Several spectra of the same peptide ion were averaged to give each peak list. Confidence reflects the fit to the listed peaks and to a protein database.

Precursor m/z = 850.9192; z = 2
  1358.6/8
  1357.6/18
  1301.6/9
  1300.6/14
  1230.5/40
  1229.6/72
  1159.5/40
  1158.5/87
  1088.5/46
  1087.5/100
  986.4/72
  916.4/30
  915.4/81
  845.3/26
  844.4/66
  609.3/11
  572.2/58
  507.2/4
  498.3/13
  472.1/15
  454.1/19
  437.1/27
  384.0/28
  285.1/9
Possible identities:
1) AASNGAAATAAGTNPSVNR 99%
Intensity explained: 93%
Cleavages seen: 9 of 18
Order not fixed by the main ion series: A1-N4, G12-N14, P15-R19
Peaks accounted for:
y(5) 572.2
y(8) 844.4
y(9) 915.4
y(10) 986.4
y(11) 1087.5
y(12) 1158.5
y(13) 1229.6
y(14) 1300.6
y(15) 1357.6
b(6) 472.1
b(5)-NH3 384.0
b(6)-H2O 454.1
y(8) isotope 845.3
y(9) isotope 916.4
y(11) isotope 1088.5
y(12) isotope 1159.5
y(13) isotope 1230.5
y(14) isotope 1301.6
y(15) isotope 1358.6

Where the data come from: Sample source (organism): Zea mays. Spectra were acquired by HCD fragmentation. Low-resolution MS/MS; allow 0.5 m/z on fragment masses.